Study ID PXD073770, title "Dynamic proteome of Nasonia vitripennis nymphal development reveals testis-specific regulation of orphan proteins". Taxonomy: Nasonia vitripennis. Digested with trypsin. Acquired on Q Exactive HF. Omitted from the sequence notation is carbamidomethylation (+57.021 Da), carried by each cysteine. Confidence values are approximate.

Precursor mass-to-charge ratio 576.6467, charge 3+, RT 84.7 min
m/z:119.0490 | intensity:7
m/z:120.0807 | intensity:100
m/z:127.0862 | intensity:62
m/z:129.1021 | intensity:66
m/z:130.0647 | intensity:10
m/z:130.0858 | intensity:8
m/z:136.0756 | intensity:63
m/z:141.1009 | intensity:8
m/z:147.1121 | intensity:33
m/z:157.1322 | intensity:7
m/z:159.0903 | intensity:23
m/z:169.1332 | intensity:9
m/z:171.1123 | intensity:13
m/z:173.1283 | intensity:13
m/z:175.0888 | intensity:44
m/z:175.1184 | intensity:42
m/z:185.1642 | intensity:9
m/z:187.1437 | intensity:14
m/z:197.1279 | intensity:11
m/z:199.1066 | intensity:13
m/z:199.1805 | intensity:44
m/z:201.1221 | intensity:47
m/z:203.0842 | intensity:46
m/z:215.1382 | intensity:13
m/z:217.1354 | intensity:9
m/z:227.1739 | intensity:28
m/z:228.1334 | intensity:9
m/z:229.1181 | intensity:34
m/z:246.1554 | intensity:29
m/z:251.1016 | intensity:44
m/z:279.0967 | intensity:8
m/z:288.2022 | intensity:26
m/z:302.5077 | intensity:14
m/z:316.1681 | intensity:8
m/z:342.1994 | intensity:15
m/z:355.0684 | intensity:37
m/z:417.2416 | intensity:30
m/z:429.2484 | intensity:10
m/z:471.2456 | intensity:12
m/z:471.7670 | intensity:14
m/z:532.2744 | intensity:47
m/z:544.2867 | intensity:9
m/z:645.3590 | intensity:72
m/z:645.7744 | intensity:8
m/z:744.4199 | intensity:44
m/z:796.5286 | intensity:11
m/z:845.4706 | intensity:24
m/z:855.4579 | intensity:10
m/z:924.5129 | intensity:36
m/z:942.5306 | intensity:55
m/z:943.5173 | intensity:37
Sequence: AMIIDLEPTVIDEIR (0.99)
Share of listed intensity explained: 39%; Bond coverage: 12 of 14; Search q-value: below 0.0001; Observed mass: 1726.918 Da
Marked peaks: 645.3590 = y5+; 942.5306 = y8+; 532.2744 = y4+; 203.0842 = b2+; 744.4199 = y6+; 175.0888 = a2+; 175.1184 = y1+; 924.5129 = y8-H2O+; 417.2416 = y3+; 288.2022 = y2+; 845.4706 = y7+; 342.1994 = internal-IID; 471.7670 = y8++; 471.2456 = internal-IDLE; 429.2484 = b4+; 544.2867 = b5+; 316.1681 = b3+